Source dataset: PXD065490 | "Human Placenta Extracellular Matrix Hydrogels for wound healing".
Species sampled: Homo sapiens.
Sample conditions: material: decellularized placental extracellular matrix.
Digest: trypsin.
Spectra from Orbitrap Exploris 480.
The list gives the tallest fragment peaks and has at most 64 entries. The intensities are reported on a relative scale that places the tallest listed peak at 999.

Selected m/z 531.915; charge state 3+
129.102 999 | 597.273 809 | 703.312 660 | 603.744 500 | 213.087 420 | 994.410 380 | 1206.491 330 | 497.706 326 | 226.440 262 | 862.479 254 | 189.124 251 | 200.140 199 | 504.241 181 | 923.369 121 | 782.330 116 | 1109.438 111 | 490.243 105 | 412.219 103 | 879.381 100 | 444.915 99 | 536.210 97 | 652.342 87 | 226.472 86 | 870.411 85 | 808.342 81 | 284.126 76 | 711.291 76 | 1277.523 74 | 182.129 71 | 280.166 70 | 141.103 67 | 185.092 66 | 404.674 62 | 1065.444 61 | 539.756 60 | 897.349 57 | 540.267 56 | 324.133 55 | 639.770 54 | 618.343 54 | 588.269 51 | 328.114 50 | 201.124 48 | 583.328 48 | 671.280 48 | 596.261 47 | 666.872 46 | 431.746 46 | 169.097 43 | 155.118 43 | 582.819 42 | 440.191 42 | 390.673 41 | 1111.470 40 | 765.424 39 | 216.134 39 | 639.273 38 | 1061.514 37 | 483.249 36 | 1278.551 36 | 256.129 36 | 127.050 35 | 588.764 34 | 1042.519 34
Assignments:
* 189.12 = y2
* 1111.47 = y11
* 200.14 = b2
* 412.22 = b4
* 483.25 = b5
* 870.41 = b9
* 504.24 = b10(2+)
* 539.76 = b11(2+)
* 597.27 = b12(2+)
* 703.31 = b14(2+)
* 182.13 = b2-H2O
* 280.17 = b3-NH3
* 588.27 = b12-H2O(2+)
* 588.76 = b12-NH3(2+)
* 284.13 = int(APD)
* 324.13 = int(HAD)
* 328.11 = int(DPD)
Call: KAPDAGGC[+57.0215]LHADPDLG
Reliability: very strong, 99%
Molecular formula: C66H104N20O24S | Calculated monoisotopic mass: 1592.7253 Da | Matched intensity: 32% | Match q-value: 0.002 | Peptide ends: one end was not made by the enzyme | Residues whose order the peaks leave open: K1-A2, P3-D4, G6-L9, P13-D14, L15-G16